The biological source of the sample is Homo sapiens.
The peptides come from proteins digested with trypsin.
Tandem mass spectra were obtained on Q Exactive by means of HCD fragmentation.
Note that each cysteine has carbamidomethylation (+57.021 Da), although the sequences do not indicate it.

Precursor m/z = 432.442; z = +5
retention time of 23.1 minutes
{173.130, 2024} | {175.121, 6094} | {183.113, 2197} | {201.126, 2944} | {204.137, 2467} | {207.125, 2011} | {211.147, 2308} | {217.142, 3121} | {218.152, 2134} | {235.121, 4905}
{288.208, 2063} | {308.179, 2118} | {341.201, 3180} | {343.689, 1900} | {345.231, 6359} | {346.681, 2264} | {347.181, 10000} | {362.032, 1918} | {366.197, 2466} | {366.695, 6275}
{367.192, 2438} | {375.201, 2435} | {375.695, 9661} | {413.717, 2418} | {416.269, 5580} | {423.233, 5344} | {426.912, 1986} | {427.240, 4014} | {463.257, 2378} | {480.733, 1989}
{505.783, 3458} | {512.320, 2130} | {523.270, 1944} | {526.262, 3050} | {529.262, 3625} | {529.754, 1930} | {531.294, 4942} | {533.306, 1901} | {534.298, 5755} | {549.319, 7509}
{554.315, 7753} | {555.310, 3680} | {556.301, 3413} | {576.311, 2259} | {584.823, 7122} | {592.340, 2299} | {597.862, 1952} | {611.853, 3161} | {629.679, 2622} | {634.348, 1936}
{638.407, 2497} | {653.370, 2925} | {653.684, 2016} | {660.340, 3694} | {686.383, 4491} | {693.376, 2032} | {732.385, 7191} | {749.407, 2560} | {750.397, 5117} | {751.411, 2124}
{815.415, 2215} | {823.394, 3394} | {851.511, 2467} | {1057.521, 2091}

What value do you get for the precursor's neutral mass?
First m/z − 1.00728, then × 5: 2157.174 Da.

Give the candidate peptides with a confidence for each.
LSALRPIVNHPHYEDAGLR (confidence 99%)

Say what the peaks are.
y3 345.23, y1 175.12, y4 416.27, y5 531.29, y6 660.34, y9²⁺ 529.26, y7 823.39, b2 201.13, y17³⁺ 653.37, y16³⁺ 629.68, b6 638.41, b2-H2O 183.11, y9 1057.52, y2 288.21, a2 173.13, y8²⁺ 480.73

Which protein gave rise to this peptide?
Protein C-mannosyl-transferase DPY19L1 (DPY19L1, Q2PZI1), residues 564 to 582.

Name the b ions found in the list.
b2 and b6.

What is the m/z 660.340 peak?
The ion observed at m/z 660.340 is y6. It represents the last 6 residues (EDAGLR), charge 1+.